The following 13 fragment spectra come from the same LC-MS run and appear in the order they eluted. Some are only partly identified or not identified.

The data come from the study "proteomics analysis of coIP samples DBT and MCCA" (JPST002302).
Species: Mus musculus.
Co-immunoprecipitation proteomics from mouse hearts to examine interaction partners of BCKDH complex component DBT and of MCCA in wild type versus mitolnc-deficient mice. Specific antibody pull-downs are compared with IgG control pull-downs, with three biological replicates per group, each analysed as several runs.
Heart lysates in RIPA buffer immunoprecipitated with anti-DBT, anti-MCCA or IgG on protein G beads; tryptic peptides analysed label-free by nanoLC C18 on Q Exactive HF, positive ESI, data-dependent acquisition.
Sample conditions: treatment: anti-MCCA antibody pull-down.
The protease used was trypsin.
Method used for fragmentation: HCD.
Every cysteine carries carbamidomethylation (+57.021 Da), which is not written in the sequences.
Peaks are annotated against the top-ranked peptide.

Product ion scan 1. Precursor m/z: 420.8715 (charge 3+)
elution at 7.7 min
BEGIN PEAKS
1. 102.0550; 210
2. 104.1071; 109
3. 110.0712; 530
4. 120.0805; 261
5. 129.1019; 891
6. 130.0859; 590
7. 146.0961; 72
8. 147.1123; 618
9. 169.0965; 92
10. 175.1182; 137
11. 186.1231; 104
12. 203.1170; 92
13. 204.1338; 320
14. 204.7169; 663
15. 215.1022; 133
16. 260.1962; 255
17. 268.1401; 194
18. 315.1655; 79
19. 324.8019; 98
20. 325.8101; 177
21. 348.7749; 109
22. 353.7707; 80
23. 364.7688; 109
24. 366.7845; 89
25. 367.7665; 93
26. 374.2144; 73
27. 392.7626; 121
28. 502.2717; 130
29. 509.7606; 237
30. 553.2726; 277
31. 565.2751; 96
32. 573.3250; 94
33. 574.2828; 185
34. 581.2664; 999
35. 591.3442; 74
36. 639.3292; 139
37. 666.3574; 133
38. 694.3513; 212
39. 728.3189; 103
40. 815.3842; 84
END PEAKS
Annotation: 102.06: Imm-E | 129.10: y(1)-H2O | 130.09: y(1)-NH3 | 147.11: y(1) | 186.12: y(2)-H2O | 204.13: y(2) | 215.10: a(2) | 315.17: y(3)-H2O | 509.76: y(9) 2+ | 565.28: y(10)-H2O 2+ | 574.28: y(10) 2+ | 581.27: b(5)-H2O | 728.32: b(6)
Peptide call: [Acetyl]-AEERAELSEGK
Match probability: 85%
Mods: acetylation on the N-terminus
Calculated monoisotopic mass: 1259.5994 Da
Species: Mus musculus

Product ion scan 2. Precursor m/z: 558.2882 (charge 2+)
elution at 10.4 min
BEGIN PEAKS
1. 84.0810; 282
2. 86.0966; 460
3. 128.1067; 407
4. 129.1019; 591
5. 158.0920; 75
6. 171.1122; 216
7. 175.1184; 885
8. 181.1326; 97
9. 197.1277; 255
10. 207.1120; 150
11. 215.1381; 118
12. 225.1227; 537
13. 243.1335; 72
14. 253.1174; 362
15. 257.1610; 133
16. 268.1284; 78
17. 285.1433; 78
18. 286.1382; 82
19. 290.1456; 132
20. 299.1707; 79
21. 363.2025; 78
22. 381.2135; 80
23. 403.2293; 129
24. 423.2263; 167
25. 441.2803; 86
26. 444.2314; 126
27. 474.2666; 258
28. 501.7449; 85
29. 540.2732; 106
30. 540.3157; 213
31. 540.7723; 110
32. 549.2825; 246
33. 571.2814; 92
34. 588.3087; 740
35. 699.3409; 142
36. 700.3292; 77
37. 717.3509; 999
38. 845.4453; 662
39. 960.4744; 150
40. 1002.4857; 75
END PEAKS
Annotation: 84.08: Imm-K-NH3 | 86.10: Imm-L/I | 128.11: a(1) | 158.09: y(1)-NH3 | 175.12: y(1) | 243.13: a(2) | 253.12: b(2)-H2O | 290.15: y(2) | 299.17: NAI internal | 381.21: b(3)-H2O | 403.23: y(3) | 423.23: y(7) 2+ | 474.27: y(4) | 549.28: precursor-H2O 2+ | 571.28: y(5)-NH3 | 588.31: y(5) | 699.34: y(6)-H2O | 700.33: y(6)-NH3 | 717.35: y(6) | 845.45: y(7) | 960.47: y(8)
Peptide call: [Acetyl]-LDKENAIDR
Match probability: 45%
Lower-ranked matches: [Acetyl]-LDKENALDR - 45%
Leucine and isoleucine cannot be told apart here.

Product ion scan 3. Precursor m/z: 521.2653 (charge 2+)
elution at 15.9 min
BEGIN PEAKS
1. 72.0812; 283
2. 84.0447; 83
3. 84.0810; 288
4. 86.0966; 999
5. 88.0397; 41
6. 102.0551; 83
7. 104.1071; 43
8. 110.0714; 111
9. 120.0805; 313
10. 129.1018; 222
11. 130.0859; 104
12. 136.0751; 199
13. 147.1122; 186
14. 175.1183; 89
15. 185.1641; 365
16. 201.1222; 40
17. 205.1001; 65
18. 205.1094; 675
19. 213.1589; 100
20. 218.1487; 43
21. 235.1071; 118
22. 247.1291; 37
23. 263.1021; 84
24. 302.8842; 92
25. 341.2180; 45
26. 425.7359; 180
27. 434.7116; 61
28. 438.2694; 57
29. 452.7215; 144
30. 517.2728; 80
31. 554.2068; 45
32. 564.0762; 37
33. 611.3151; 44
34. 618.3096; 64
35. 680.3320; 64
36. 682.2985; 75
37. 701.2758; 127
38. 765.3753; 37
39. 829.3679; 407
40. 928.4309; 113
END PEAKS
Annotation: 72.08: Imm-V | 84.04: Imm-E-H2O | 84.08: Imm-K-NH3 | 86.10: Imm-L/I | 102.06: Imm-E | 120.08: Imm-F | 129.10: y(1)-H2O | 130.09: y(1)-NH3 | 147.11: y(1) | 185.16: a(2) | 201.12: y(2)-NH3 | 213.16: b(2) | 218.15: y(2) | 235.11: FS internal | 682.30: y(6) | 829.37: y(7) | 928.43: y(8)
Peptide call: IVFSPEEAK plus a sodium ion in place of a proton (+21.982 Da), site not determined
Match probability: 90%
Species: Mus musculus

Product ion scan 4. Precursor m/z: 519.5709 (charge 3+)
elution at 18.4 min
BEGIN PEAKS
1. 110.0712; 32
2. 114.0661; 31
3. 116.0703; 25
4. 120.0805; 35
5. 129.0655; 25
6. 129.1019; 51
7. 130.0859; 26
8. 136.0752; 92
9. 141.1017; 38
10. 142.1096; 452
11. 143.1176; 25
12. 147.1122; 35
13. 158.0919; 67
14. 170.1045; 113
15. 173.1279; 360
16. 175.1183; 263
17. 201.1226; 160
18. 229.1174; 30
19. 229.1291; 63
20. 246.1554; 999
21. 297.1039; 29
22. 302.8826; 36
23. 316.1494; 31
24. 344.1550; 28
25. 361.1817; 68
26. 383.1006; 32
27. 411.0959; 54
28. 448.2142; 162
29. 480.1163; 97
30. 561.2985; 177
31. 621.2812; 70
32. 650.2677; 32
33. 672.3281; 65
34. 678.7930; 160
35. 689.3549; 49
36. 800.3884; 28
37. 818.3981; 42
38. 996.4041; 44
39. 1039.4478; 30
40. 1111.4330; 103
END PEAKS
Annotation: 158.09: y(1)-NH3 | 173.13: a(2) | 175.12: y(1) | 201.12: b(2) | 229.12: LD internal | 229.13: y(2)-NH3 | 246.16: y(2) | 316.15: b(3) | 344.16: y(3)-NH3 | 361.18: y(3) | 448.21: y(4) | 561.30: y(5) | 621.28: y(10) 2+ | 672.33: y(6)-NH3 | 678.79: y(11) 2+ | 689.35: y(6) | 996.40: b(8) | 1111.43: y(9)-NH3
Peptide call: SLDIQCEQLSDAR with a sodium ion in place of a proton (+21.982 Da) (unlocalised)
Match probability: 90%
Species: Mus musculus

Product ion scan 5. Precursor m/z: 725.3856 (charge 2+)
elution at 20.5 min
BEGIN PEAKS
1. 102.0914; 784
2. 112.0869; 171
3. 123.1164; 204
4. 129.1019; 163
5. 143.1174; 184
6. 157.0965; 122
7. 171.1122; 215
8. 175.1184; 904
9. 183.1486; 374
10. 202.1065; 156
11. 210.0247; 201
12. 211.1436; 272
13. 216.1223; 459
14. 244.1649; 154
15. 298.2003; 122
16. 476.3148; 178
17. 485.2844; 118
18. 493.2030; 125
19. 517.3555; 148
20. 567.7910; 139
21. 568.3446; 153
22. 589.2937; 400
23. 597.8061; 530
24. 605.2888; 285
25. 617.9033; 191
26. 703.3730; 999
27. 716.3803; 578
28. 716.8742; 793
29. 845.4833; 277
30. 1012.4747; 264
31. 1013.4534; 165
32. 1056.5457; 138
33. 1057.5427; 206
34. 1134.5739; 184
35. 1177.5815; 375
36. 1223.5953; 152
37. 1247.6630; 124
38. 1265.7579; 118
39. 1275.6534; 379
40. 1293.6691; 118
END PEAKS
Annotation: 112.09: Imm-R-NH3 | 129.10: a(2) | 157.10: b(2) | 175.12: y(1) | 485.28: y(4)-H2O | 589.29: y(11)-NH3 2+ | 597.81: y(11) 2+ | 605.29: b(6) | 716.38: precursor-H2O 2+ | 716.87: precursor-NH3 2+ | 845.48: y(8) | 1177.58: y(11)-NH3 | 1247.66: a(13) | 1275.65: b(13) | 1293.67: y(12)
Peptide call: VGVPTETGALTLNR + a sodium ion in place of a proton (+21.982 Da) (site open)
Match probability: 35%

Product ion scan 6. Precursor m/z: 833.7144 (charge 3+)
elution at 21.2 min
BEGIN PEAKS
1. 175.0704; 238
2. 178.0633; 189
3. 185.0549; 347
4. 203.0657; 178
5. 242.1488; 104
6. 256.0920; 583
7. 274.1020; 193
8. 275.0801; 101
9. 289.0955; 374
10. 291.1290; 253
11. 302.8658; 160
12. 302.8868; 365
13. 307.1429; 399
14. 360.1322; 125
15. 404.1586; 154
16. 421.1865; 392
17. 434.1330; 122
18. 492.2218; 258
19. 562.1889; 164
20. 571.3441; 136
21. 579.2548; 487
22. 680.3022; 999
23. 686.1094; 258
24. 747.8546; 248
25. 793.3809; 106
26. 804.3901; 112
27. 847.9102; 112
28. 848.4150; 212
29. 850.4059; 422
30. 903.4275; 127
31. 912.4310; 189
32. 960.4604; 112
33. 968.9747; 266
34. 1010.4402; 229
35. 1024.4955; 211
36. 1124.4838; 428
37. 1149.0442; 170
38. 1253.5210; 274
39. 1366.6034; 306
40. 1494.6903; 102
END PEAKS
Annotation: none made
Peptide call: no peptide assigned

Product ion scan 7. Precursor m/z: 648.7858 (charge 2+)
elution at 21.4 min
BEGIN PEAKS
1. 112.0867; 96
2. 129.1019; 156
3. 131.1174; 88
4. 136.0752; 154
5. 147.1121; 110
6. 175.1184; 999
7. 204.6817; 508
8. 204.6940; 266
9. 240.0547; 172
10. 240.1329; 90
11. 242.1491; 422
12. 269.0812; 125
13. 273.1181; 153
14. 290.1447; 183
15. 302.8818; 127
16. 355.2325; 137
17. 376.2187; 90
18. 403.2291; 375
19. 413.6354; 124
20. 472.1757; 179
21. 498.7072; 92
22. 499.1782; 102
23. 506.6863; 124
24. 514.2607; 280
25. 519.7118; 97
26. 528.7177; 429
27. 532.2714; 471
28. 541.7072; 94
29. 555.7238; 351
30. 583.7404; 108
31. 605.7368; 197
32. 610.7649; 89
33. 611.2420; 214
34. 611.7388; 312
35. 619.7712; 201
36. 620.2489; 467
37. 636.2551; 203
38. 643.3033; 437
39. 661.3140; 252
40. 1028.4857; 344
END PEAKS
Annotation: 112.09: Imm-R-NH3 | 175.12: y(1) | 242.15: b(2) | 273.12: y(2)-NH3 | 290.14: y(2) | 355.23: b(3) | 403.23: y(3) | 514.26: y(4)-H2O | 532.27: y(4) | 636.26: b(5) | 643.30: y(5)-H2O | 661.31: y(5)
Peptide call: IQLVEEELDR + an iron(III) ion in place of three protons (+52.911 Da) (site open)
Match probability: 90%

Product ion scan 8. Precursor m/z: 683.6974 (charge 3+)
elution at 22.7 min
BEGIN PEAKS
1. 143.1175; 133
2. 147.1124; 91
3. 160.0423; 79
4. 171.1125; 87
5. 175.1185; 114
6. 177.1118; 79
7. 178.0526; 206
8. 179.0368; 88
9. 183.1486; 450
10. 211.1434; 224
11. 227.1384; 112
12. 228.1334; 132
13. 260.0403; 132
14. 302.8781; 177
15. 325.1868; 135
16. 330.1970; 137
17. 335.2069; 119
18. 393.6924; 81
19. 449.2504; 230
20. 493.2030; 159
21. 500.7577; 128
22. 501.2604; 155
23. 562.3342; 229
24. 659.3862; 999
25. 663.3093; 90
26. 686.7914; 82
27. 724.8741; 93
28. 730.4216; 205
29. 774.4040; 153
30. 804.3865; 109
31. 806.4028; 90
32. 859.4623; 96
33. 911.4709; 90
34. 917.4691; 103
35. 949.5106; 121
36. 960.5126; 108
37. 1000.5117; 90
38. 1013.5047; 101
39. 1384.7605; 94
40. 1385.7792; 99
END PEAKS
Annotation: 175.12: y(1) | 228.13: b(2) | 325.19: b(3) | 724.87: y(13) 2+ | 774.40: y(14)-CH4SO 2+ | 806.40: y(14) 2+ | 859.46: y(7)-NH3 | 911.47: y(16) 2+
Peptide call: VQPIYGGTN[Deamidated]EIM[Oxidation]KELIAR
Match probability: 60%

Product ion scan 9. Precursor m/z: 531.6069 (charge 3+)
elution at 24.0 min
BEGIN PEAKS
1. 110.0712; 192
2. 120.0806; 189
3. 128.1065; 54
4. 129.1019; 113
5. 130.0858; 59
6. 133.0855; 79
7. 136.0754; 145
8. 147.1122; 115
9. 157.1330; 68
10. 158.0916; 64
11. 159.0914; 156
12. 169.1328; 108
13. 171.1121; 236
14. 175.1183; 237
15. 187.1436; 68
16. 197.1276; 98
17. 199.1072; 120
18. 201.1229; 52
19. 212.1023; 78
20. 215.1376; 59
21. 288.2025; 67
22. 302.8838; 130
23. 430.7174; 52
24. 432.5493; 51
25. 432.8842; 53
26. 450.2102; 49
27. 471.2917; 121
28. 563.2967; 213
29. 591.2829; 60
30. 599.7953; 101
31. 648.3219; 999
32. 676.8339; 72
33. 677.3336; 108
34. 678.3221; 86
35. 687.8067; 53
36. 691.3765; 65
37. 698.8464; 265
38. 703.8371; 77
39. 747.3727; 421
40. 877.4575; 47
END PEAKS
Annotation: 158.09: y(1)-NH3 | 169.13: a(2) | 171.11: PT-CO internal | 175.12: y(1) | 187.14: LT-CO internal | 197.13: b(2) | 199.11: PT internal | 201.12: SI internal | 212.10: PN internal | 215.14: LT internal | 432.55: y(11) 3+ | 432.88: y(11) 3+ M+1 | 591.28: y(10)-NH3 2+ | 599.80: y(10) 2+ | 648.32: y(11) 2+ | 698.85: y(12) 2+ | 747.37: y(13) 2+
Peptide call: VPTPNVSIVDLTCR plus a sodium ion in place of a proton (+21.982 Da), site not determined
Match probability: 40%

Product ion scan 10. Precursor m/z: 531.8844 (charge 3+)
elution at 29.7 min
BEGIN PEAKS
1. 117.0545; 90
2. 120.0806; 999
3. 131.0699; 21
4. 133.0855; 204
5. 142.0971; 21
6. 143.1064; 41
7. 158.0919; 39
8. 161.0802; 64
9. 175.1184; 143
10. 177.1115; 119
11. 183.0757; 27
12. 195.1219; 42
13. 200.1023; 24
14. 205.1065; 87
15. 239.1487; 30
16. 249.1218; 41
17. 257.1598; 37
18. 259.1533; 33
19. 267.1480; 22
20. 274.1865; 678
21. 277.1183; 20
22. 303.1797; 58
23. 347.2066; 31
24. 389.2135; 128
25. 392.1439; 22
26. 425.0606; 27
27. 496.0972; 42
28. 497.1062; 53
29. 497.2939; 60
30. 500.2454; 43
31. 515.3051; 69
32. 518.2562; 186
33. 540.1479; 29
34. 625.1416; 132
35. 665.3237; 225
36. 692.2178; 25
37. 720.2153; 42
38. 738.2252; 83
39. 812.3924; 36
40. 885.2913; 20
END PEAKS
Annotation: 120.08: Imm-F | 158.09: y(1)-NH3 | 175.12: y(1) | 183.08: b(2)-NH3 | 200.10: b(2) | 249.12: FE-CO internal | 257.16: y(2)-NH3 | 274.19: y(2) | 277.12: FE internal | 389.21: y(3) | 392.14: FED internal | 500.25: y(4)-H2O | 518.26: y(4) | 665.32: y(5) | 812.39: y(6)
Peptide call: AQDTAELFFEDVR and an iron(III) ion in place of three protons (+52.911 Da), position not fixed by the fragments
Match probability: 90%
Species: Mus musculus

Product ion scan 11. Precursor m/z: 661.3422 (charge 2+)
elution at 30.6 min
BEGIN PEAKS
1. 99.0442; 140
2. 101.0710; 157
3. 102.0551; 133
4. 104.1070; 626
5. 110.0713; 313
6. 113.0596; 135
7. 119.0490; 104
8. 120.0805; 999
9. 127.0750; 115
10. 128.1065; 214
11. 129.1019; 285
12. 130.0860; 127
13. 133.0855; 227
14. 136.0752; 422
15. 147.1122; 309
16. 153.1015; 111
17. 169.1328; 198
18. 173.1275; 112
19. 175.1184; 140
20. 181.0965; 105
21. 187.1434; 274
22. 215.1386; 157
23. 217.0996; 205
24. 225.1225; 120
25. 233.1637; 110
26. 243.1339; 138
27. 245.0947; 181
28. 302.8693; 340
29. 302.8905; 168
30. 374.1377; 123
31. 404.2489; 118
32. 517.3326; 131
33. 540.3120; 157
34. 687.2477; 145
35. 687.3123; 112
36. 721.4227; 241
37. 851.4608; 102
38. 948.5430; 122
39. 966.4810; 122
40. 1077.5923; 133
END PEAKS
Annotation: 102.06: Imm-E | 120.08: Imm-F | 129.10: y(1)-H2O | 130.09: y(1)-NH3 | 147.11: y(1) | 181.10: b(2)-CH4SO | 217.10: a(2) | 245.09: b(2) | 374.14: b(3) | 404.25: y(4) | 517.33: y(5) | 721.42: y(7) | 948.54: y(9) | 1077.59: y(10)
Peptide call: [Delta:H(2)C(2)]-M[Oxidation]AENLGFLGSLK
Match probability: 85%
Mods: an acetaldehyde adduct on the N-terminus and oxidation on M1
Calculated monoisotopic mass: 1320.6748 Da
Species: Mus musculus

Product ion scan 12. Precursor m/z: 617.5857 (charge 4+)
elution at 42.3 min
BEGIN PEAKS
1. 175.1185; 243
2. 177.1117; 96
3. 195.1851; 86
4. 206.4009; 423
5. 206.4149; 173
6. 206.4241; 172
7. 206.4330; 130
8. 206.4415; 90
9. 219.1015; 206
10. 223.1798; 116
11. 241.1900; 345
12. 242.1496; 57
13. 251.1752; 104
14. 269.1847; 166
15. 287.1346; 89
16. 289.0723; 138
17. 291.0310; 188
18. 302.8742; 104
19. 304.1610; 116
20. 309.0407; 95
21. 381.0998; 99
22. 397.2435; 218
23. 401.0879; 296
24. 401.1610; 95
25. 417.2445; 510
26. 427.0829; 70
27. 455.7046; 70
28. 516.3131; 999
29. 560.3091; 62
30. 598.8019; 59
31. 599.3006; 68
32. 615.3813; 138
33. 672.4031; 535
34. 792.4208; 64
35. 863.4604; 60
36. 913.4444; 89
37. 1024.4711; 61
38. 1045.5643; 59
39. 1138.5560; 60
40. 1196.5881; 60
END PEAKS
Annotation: 175.12: y(1) | 241.19: a(2) | 242.15: LQ internal | 251.18: b(2)-H2O | 269.18: b(2) | 287.13: y(2)-NH3 | 304.16: y(2) | 397.24: b(3) | 417.24: y(3) | 516.31: y(4) | 560.31: b(4) | 598.80: b(10) 2+ | 599.30: b(10) 2+ M+1 | 615.38: y(5) | 672.40: y(6) | 1045.56: y(10) | 1196.59: b(10)
Peptide call: [Acetyl]-LLQYADALEHLLSTGQGVVLER
Match probability: 85%
Mods: acetylation on the N-terminus
Calculated monoisotopic mass: 2466.3118 Da
Species: Mus musculus

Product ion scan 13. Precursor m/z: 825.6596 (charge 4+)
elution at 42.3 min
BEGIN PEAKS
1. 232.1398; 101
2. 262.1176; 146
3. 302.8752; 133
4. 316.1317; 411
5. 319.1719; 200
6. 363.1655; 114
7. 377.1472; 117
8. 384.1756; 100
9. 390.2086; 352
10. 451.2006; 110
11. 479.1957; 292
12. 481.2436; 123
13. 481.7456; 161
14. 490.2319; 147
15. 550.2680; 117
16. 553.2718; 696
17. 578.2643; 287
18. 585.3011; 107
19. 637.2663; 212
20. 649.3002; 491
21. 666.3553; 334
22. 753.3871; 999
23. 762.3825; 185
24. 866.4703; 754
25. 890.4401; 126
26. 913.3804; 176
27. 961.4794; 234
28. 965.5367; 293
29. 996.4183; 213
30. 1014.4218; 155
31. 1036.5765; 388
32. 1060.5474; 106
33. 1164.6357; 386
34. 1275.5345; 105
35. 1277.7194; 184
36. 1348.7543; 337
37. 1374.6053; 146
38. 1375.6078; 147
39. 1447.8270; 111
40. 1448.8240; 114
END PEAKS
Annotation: 232.14: y(2) | 262.12: FN internal | 316.13: PAM[Oxidation] internal | 319.17: y(3) | 363.17: TFN internal | 390.21: y(4) | 479.20: PAM[Oxidation]Y internal | 553.27: y(5) | 578.26: PAM[Oxidation]YV internal | 637.27: b(5) | 649.30: PAM[Oxidation]YVA internal | 666.36: y(6) | 753.39: y(7) | 866.47: y(8) | 913.38: b(7) | 965.54: y(9) | 996.42: b(8)-H2O | 1014.42: b(8) | 1036.58: y(10) | 1164.64: y(11) | 1275.53: b(10) | 1277.72: y(12) | 1348.75: y(13) | 1374.61: b(11) | 1375.61: b(11) M+1 | 1447.83: y(14) | 1448.82: y(14) M+1
Peptide call: M[Dioxidation]TQIMFETFNVPAM[Oxidation]YVAIQAVLSLYASGR
Match probability: 40%
Lower-ranked matches: MTQIM[Dioxidation]FETFNVPAM[Oxidation]YVAIQAVLSLYASGR - 40%; M[Dioxidation]TQIMFETFNVP[Oxidation]AMYVAIQAVLSLYASGR - 10%
Positional isomers that this scan does not fully resolve.